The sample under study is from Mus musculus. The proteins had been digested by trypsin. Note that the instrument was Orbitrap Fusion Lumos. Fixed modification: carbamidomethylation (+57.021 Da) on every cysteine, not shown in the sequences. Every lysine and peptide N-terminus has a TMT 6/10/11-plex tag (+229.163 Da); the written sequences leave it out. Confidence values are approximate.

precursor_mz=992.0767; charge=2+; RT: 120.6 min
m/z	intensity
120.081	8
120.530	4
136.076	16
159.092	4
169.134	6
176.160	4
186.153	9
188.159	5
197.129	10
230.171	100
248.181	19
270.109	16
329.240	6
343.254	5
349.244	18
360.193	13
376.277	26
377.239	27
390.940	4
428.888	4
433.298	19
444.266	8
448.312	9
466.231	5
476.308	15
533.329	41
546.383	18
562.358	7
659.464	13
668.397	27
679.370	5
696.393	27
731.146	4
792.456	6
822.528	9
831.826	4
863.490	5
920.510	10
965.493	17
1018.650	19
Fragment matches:
mz,ion
376.277,y1
433.298,y2
546.383,y3
659.464,y4
822.528,y5
1018.650,y7
377.239,b1
476.308,b2
533.329,b3
696.393,b4
965.493,b7
349.244,a1
448.312,a2
668.397,a4
169.134,int. PV-CO
197.129,int. PV
270.109,int. PGD
360.193,int. PVY
466.231,int. PGDPV
120.081,imm. F
136.076,imm. Y
230.171,intact tag
Best match: FVGYPGDPVYLLGK
Estimated confidence: very high
Alternative assignments: n/a
Formula: C91[13C]8H149N17[15N]2O23
Error: +5.3 ppm
Bonds covered: 10 of 13
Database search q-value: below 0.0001
Protein match: Anoctamin-6 (Ano6, Q6P9J9)
Residues: 577-590
Species: Mus musculus
Observed mass: 1982.139 Da
Residues the ladder does not order: P5-D7, P8-V9